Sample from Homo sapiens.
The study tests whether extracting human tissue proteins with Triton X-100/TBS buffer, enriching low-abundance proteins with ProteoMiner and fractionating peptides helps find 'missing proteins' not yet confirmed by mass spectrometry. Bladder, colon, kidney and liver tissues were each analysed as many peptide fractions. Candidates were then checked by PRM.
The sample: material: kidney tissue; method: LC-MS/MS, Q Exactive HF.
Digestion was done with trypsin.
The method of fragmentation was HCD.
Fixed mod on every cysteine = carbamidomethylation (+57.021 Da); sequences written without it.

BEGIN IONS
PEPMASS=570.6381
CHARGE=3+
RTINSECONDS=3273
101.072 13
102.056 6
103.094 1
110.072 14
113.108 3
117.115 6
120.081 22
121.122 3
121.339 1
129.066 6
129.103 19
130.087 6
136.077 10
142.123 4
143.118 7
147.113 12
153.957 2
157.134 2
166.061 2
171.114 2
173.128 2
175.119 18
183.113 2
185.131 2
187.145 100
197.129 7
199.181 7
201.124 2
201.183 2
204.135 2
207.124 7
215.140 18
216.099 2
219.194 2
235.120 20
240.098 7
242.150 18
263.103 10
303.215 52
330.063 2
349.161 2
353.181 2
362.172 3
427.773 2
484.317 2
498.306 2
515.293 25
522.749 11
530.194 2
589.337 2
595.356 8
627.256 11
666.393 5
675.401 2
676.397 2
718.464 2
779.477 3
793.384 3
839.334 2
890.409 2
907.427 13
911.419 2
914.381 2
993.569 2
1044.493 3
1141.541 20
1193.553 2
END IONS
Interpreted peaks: y1 +R (175.119) | y2 +K (303.215) | y4 +PD (515.293) | y6 +YD (793.384) | y7 +N (907.427) | y8 +H (1044.493) | y8++ (522.749) | y9 +P (1141.541) | b2 +TL (215.140) | y7-NH3 (890.409) | b2-H2O (197.129) | a2 (187.145) | internal AG-CO (101.072) | internal AG (129.066) | internal GL-CO (143.118) | internal LA-CO (157.134) | internal GL (171.114) | internal LA (185.131) | internal PH-CO (207.124) | internal PH (235.120) | internal LAG (242.150) | internal PHN (349.161) | internal PHNYD (627.256) | immonium H (110.072) | immonium Y (136.077)
Candidate peptides:
#1 TLAGLLPHNYDPDKR (0.99)
Theoretical neutral mass: 1708.8897 Da | Intensity explained: 69% | Organism: Homo sapiens | Order not fixed by the main ion series: T1-L2, A3-L6, Y10-D11, P12-D13